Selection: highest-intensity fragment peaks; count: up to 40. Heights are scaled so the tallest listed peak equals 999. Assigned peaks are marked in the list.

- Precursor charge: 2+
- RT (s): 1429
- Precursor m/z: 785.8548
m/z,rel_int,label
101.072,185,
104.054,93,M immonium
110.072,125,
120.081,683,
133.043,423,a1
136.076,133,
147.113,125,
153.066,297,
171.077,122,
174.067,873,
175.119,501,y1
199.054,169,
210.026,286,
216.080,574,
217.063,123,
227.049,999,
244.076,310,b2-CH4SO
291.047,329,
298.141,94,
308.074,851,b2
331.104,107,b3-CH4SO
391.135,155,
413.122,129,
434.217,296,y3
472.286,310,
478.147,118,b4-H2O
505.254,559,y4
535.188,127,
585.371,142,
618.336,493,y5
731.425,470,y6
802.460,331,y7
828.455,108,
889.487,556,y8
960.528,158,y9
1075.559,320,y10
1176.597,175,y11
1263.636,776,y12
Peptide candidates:
1) C[Carbamidomethyl]M[Oxidation]STS[Formyl]ASALLAC[Carbamidomethyl]VR: highly likely
Chemical formula: C61H107N19O23S3 | Calculated mass: 1569.6949 Da | Error: +0.1 ppm | Explained intensity: 52% | Cleavages seen: 11 of 13 | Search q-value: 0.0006 | Organism: Homo sapiens | Measured neutral mass: 1569.695 Da

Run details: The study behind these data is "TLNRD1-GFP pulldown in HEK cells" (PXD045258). The sample derives from Homo sapiens. Sample details: strain: HEK293T; material: cell lysate; genotype: transient expression of GFP-TLNRD1; treatment: GFP-TLNRD1 bait; medium: DMEM with 10% fetal bovine serum; extract: GFP-Trap pulldown. The digest was prepared with trypsin. Acquisition details: instrument Orbitrap Fusion Lumos, fragmentation HCD.